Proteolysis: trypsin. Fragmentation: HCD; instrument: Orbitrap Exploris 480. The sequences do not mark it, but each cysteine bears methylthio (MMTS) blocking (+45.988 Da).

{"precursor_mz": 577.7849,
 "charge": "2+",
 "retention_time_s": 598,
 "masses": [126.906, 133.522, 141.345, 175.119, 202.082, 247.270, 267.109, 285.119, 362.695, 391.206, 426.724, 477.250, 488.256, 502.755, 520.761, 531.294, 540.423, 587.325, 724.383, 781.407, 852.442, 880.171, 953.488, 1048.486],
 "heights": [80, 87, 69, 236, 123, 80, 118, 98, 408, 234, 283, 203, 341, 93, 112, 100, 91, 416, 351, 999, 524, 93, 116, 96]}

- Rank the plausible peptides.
  GGSTAGHVNQAR (prob. 99%)

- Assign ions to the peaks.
  175.12: y1+
202.08: b3+
285.12: b4-H2O+
362.70: y6++
391.21: y7++
426.72: y8++
477.25: y9++
488.26: y4+
520.76: y10++
587.33: y5+
724.38: y6+
781.41: y7+
852.44: y8+
953.49: y9+

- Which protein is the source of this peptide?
  non-specific serine/threonine protein kinase (AXG93_2190s1300, A0A176WGF7), residues 633 to 644 (shared; other genes: 1).

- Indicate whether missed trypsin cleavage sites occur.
  Count: 0.